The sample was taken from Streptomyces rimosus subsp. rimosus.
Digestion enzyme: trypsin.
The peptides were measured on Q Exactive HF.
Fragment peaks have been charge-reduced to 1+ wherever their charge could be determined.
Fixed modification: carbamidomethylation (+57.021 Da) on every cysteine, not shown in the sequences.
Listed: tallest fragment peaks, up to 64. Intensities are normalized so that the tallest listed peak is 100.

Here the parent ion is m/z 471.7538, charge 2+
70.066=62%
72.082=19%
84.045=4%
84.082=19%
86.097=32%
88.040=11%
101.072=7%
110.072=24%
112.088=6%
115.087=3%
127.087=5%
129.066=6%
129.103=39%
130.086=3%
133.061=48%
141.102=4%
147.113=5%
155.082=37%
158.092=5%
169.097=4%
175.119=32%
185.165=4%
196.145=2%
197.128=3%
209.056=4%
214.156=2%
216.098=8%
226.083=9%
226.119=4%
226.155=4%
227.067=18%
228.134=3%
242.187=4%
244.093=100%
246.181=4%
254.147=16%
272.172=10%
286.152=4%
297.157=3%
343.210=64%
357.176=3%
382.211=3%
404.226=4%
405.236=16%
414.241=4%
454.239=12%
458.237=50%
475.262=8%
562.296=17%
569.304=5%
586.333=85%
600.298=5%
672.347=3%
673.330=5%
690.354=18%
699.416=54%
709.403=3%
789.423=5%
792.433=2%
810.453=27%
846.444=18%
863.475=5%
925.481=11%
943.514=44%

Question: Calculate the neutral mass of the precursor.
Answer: Take the m/z, subtract 1.00728, multiply what remains by 2, and you get 941.493 Da.

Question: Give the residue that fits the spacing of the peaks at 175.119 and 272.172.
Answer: The gap amounts to 97.053; the matching residue is proline (P) at residue mass 97.053.

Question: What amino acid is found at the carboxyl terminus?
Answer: Arginine [R].

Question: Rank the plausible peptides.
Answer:
#1 DQIKDAPR [near certain]

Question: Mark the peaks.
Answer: [(244.09, "b_2"), (586.33, "y_5"), (343.21, "y_3"), (70.07, "imm P"), (699.42, "y_6"), (458.24, "y_4"), (86.10, "imm L/I"), (175.12, "y_1"), (810.45, "y_7-NH3"), (84.08, "imm K-NH3"), (227.07, "b_2-NH3"), (405.24, "y_7-H2O^2+"), (88.04, "a_1"), (272.17, "y_2"), (226.08, "b_2-H2O"), (216.10, "a_2"), (101.07, "imm Q"), (112.09, "imm R-NH3"), (569.30, "y_5-NH3"), (600.30, "b_5"), (158.09, "y_1-NH3"), (141.10, "AP-CO internal"), (169.10, "AP internal"), (242.19, "IK internal"), (84.05, "imm Q-NH3"), (414.24, "y_7^2+"), (357.18, "b_3")]

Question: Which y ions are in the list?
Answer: y1, y2, y3, y4, y5, y6 and y7.